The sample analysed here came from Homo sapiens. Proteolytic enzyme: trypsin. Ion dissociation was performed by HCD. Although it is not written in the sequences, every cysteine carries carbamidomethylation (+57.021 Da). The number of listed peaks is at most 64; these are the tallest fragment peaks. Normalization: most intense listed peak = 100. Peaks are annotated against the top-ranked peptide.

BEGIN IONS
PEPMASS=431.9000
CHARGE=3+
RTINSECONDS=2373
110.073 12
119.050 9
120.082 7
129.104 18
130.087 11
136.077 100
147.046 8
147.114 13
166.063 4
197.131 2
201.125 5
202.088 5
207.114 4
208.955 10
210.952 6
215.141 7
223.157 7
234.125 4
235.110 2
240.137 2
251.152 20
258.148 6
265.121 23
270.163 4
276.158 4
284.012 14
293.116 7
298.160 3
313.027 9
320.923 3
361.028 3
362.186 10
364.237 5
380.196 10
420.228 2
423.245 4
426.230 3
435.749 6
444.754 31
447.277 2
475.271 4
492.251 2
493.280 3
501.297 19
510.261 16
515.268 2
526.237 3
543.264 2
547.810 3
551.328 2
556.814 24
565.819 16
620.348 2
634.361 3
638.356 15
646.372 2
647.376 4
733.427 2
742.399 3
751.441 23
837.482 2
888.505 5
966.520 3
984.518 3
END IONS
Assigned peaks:
147.114,y1 +K
276.158,y2 +E
510.261,y4 +SF
638.356,y5 +K
751.441,y6 +L
888.505,y7 +H
444.754,y7^2
501.297,y8^2 +L
565.819,y9^2 +E
293.116,b2 +YE
543.264,b4 +LH
129.104,y1-H2O
130.087,y1-NH3
258.148,y2-H2O
492.251,y4-H2O
620.348,y5-H2O
733.427,y6-H2O
435.749,y7-H2O^2
556.814,y9-H2O^2
265.121,a2
515.268,a4
426.230,p-NH3^3
207.114,int SF-CO
223.157,int LH-CO
235.110,int SF
251.152,int LH
362.186,int ELH-H2O
364.237,int LHL
380.196,int ELH
493.280,int ELHL
110.073,immonium H
120.082,immonium F
136.077,immonium Y
Candidate: YELHLKSFEK
Reliability: probable, 90%
Modified residues: none
Elemental formula: C61H92N14O17
Theoretical neutral mass: 1292.6765 Da
Precursor error: +1.3 ppm
Matched intensity: 76%
Cleavages seen: 8 of 9
Protein match: Peptidyl-prolyl cis-trans isomerase FKBP4 (FKBP4, Q02790)
Position in protein: 245-254
Protein's organism: Homo sapiens
Measured neutral mass: 1292.678 Da